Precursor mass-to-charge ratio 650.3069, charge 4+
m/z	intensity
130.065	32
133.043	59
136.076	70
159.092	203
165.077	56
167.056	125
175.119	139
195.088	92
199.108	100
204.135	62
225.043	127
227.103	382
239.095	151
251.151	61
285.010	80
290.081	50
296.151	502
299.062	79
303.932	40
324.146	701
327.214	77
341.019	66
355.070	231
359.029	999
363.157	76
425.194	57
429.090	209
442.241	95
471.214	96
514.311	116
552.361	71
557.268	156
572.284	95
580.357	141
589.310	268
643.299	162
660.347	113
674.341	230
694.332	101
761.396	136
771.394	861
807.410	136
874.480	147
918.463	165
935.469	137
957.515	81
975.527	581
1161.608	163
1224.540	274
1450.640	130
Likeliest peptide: RLGDDHLQC(+57.02)EPEVMFPC(+57.02)GRPGK (99%)
Modified residues: carbamidomethylation on C9 and carbamidomethylation on C17 | Chemical formula: C109H172N34O34S3 | Calculated monoisotopic mass: 2597.1937 Da | Mass error: +1.8 ppm | Intensity explained: 29% | Source protein: Vitamin K-dependent protein C (PROC, A0A5F5PZL5) | Position in protein: 392-413 | Organism: Equus caballus | Precursor neutral mass: 2597.198 Da | Specificity: one end was not made by the enzyme | Order not shown by the fragments: R1-G3, C9-E10, P11-E12, V13-M14, G18-P20, G21-K22
Fragment matches:
133.043 imm(C(cam))
204.135 y2+
327.214 b3+
442.241 b4+
471.214 PC(+57.02)GR internal
514.311 y5+
557.268 b5+
674.341 y6+
694.332 b6+
771.394 y7+
807.410 b7+
918.463 y8+
935.469 b8+
1224.540 b10+
1450.640 b12+

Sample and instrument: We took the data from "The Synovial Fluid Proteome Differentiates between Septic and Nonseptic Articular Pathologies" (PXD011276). Organism: Equus caballus. Recorded for this sample: material: synovial fluid; health: osteoarthritis; extract: ProteoMiner low-abundance protein enrichment, on-bead tryptic digest. The digesting enzyme was trypsin. Note that the instrument was Q Exactive.